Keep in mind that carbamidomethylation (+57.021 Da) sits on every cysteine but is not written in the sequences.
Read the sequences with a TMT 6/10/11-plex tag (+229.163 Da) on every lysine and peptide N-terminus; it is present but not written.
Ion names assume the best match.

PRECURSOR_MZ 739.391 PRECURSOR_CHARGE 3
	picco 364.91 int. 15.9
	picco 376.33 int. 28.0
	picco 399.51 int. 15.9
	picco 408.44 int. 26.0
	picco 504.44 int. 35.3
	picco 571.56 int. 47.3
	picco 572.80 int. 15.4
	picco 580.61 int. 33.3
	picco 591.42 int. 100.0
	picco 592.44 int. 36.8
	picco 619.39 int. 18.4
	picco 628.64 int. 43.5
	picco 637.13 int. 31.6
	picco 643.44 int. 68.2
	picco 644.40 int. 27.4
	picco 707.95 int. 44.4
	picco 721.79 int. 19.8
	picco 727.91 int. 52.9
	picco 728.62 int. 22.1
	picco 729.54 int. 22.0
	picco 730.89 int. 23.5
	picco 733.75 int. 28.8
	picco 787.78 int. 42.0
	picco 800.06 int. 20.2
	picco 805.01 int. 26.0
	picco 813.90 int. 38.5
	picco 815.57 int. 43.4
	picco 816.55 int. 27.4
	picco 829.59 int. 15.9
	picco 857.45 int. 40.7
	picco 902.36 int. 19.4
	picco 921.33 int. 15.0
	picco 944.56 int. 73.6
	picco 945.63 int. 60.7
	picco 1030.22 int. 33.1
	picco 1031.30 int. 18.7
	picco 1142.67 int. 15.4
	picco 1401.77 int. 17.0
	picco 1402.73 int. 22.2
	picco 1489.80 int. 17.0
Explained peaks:
376.33: y1 +K
504.44: y2 +Q
591.42: y3 +S
728.62: y4 +H
364.91: y4++
815.57: y5 +S
408.44: y5++
787.78: y12++
902.36: y15++ +GGD
643.44: b5
829.59: b7 +VS
580.61: b10++ +DQS
1401.77: b12 +LE
813.90: b14++ +SH
921.33: b16++ +SQ
571.56: b10-H2O++
637.13: y9++ or b11++
944.56: y6 or b8
733.75: precursor-H2O+++
592.44: y3 iso1
644.40: b5 iso1
816.55: y5 iso1
Candidates:
  ALGGDVSDQSLESHSQK: firm
Modifications: only the fixed ones; Monoisotopic mass: 2215.1486 Da; Explained intensity: 61%; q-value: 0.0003; Protein match: G patch domain-containing protein 8 (GPATCH8, Q9UKJ3); Residues: 485-501; Organism: Homo sapiens; Precursor neutral mass: 2215.151 Da; Order taken from the database: A1-L2, G3-D5, V6-S7, D8-S10, L11-E12

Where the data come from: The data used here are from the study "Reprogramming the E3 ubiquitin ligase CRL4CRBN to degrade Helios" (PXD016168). organism=Homo sapiens. Experimental condition: run type: fraction series; strain: Jurkat; material: cells; health: T-cell acute lymphoblastic leukemia cell line; time: 4 hours; tmt channels: vehicle (DMSO) x3, ALV1 1 µM, ALV2 1 µM; fraction: 13. Protease: trypsin. Spectra were recorded on Orbitrap Fusion Lumos using CID fragmentation. The fragment scans are low resolution (about ±0.5 m/z).